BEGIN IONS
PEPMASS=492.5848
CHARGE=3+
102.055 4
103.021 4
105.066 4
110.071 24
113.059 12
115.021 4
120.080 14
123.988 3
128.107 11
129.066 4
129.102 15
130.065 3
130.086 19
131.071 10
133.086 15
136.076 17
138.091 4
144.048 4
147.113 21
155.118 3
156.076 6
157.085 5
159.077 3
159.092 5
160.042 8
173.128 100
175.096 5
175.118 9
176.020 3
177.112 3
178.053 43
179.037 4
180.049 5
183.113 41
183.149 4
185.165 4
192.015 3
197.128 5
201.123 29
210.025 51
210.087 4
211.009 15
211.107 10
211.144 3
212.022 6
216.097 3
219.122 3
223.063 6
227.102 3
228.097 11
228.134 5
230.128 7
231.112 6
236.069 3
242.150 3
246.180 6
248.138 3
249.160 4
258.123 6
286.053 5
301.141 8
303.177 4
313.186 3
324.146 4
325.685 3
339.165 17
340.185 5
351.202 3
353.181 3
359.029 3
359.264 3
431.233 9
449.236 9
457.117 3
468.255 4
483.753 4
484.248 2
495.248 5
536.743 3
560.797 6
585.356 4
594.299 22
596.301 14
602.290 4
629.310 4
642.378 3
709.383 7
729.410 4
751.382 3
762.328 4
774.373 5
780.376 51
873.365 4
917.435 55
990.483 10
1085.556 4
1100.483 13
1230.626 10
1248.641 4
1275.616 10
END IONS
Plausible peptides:
- SIGTSIHWYQQR	99%
Chemical formula: C66H98N20O19
Calculated monoisotopic mass: 1474.7317 Da
Precursor error: +0.6 ppm
Backbone bonds with an ion: 7 of 11
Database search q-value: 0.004
Measured neutral mass: 1474.733 Da
Peak labels: y1 (175.118), y2 (303.177), y3 (431.233), y4 (594.299), y5 (780.376), y6 (917.435), y10 (1275.616), b2 (201.123), y10-18^2 (629.310), b2-18 (183.113), a2 (173.128), immonium H (110.071), immonium Y (136.076), immonium W (159.092)

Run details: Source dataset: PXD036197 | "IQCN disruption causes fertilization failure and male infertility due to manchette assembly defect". The sample comes from Mus musculus. The study examines how loss of the IQ-motif protein IQCN causes sperm head defects and fertilization failure. Calmodulin was immunoprecipitated from testes of wild-type and Iqcn knockout mice (two per group) and co-precipitated proteins were quantified label-free by LC-MS to find calmodulin-binding proteins altered by IQCN loss. The sample: strain: C57BL/6J; material: testis; time: 8 weeks of age; extract: calmodulin immunoprecipitation eluate. The protease used was trypsin. Recorded on Q Exactive HF. Where isotope peaks gave a fragment's charge, it was converted to its singly charged m/z.